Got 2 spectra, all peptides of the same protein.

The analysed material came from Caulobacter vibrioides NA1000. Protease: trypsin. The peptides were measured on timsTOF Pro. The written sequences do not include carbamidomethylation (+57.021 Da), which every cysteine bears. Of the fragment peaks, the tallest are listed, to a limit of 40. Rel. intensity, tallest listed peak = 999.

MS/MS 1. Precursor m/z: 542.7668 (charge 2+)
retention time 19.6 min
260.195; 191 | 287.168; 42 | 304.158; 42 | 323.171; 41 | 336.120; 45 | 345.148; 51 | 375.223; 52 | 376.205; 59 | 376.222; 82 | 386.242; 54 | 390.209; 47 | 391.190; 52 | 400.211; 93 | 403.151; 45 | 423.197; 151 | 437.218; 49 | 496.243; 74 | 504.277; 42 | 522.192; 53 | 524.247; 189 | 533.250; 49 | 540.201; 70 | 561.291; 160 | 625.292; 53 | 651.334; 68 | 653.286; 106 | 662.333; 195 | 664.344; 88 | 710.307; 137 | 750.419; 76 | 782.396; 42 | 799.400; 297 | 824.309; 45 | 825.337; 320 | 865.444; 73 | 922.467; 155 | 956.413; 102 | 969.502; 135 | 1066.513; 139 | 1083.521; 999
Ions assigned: y2+ (260.195), y3+ (375.223), y5+ (561.291), y6+ (662.333), y7+ (799.400), y9+ (969.502), b4+ (423.197), b5+ (524.247), b7+ (710.307), b8+ (825.337), y7-H2O++ (391.190)
Peptide: DGLHTADDLK (99%)

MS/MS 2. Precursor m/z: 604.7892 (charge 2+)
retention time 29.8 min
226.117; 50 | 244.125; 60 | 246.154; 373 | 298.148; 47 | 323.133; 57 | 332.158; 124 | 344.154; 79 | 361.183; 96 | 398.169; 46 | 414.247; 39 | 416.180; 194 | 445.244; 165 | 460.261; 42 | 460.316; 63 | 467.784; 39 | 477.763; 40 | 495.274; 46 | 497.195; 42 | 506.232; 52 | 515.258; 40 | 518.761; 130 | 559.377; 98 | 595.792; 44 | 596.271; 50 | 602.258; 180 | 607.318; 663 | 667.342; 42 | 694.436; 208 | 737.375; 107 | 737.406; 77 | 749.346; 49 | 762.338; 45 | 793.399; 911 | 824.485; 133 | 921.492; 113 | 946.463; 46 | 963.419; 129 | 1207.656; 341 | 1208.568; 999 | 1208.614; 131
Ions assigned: y2+ (246.154), y3+ (361.183), y5+ (607.318), y6+ (793.399), y7+ (921.492), y8++ (518.761), b4+ (416.180), b5+ (602.258), b8+ (963.419), y3-NH3+ (344.154), b4-H2O+ (398.169), p-NH3++ (596.271), p+ (1208.568)
Peptide: GDDKWFVDAR (99%)

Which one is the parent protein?
Endonuclease (CCNA_00579, A0A0H3C426).

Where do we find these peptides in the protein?
DGLHTADDLK (291-300), GDDKWFVDAR (378-387).

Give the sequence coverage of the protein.
Coverage = 20/599 residues = 3%.